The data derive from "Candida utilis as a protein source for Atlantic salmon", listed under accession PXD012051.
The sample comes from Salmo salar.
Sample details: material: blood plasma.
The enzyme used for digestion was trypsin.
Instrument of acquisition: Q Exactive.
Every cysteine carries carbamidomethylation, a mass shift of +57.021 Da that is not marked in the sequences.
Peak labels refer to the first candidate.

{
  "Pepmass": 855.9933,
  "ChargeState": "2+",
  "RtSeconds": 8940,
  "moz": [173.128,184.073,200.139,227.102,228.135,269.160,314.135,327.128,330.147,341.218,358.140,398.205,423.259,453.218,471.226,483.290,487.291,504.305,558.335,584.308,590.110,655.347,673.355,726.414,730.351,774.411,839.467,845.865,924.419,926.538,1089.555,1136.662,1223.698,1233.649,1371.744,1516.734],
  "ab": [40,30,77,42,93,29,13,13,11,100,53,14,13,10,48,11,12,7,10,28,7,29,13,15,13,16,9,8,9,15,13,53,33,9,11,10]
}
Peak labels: [(269.160, "y2+ +HL"), (483.290, "y4+ +LT"), (726.414, "y7+ +SGV"), (926.538, "y9+ +SI"), (1136.662, "y11+ +PI"), (1223.698, "y12+ +S"), (228.135, "b2+ +NL"), (341.218, "b3+ +L"), (655.347, "b6-NH3+"), (200.139, "a2+")]
Top hit: NLLFSPISISGVLTHL, 0.99
Modified residues: none | Mass error: +0.3 ppm | Share of listed intensity explained: 50% | Cleavages seen: 8 of 15 | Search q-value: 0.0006 | Specificity: one end was not made by the enzyme | Stretches of unproven order: N1-L2, P6-I7, S8-I9, S10-V12, L13-T14, H15-L16